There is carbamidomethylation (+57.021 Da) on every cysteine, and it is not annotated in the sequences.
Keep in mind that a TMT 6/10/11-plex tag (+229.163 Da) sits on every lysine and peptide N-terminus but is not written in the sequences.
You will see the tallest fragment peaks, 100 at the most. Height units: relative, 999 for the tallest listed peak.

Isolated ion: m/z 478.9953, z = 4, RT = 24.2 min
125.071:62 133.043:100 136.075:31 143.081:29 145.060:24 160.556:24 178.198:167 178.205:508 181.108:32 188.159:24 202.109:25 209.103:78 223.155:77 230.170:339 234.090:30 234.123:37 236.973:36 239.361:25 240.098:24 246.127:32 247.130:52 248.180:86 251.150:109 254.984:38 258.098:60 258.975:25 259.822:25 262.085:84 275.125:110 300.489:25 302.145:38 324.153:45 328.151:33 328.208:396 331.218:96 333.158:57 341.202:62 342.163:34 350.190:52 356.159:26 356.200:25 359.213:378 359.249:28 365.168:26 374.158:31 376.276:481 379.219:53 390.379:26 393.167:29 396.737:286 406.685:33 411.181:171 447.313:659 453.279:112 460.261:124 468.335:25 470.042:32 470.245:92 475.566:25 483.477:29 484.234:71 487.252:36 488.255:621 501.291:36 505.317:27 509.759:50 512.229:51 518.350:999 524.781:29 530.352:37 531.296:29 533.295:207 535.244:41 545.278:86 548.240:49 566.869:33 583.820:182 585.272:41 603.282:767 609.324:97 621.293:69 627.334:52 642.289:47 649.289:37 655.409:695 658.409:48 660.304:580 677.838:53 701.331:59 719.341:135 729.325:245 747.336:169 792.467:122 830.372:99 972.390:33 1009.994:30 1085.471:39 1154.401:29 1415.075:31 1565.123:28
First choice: EEDGSTCLHHAAK (very high, 99%)
Elemental formula: C74[13C]8H131N21[15N]2O27S
Calculated mass: 1911.9515 Da
Mass error: +0.3 ppm
Matched intensity: 75%
Protein: Histone-lysine N-methyltransferase EHMT2 (Ehmt2, Q9Z148)
Observed mass: 1911.952 Da
Order not shown by the fragments: none
Fragment assignments: 133.043 -> immonium C(cam), 143.081 -> AA internal, 145.060 -> GS internal, 181.108 -> HA-CO internal, 209.103 -> HA internal, 223.155 -> LH-CO internal, 230.170 -> cleaved tag, 234.090 -> TC-CO internal, 247.130 -> HH-CO internal, 251.150 -> LH internal, 262.085 -> TC internal, 275.125 -> HH internal, 328.208 -> y4 2+, 331.218 -> a1, 359.213 -> b1, 359.249 -> y1-NH3, 376.276 -> y1, 396.737 -> y5 2+, 411.181 -> CLH internal, 447.313 -> y2, 453.279 -> y6 2+, 460.261 -> a2, 470.245 -> b2-H2O, 488.255 -> b2, 512.229 -> TCLH internal, 518.350 -> y3, 524.781 -> y7-NH3 2+, 533.295 -> y7 2+, 548.240 -> CLHH internal, 583.820 -> y8 2+, 585.272 -> b3-H2O, 603.282 -> b3, 627.334 -> y9 2+, 642.289 -> b4-H2O, 655.409 -> y4, 660.304 -> b4, 719.341 -> a5, 729.325 -> b5-H2O, 747.336 -> b5, 792.467 -> y5, 830.372 -> b6-H2O

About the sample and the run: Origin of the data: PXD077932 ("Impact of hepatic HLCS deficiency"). This one is from Mus musculus. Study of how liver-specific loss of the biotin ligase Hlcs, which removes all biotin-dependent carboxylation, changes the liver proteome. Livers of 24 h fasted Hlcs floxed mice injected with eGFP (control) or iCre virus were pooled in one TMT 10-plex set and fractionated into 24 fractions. Digestion protease: trypsin. MS2 spectra: HCD, acquired on Orbitrap Fusion Lumos.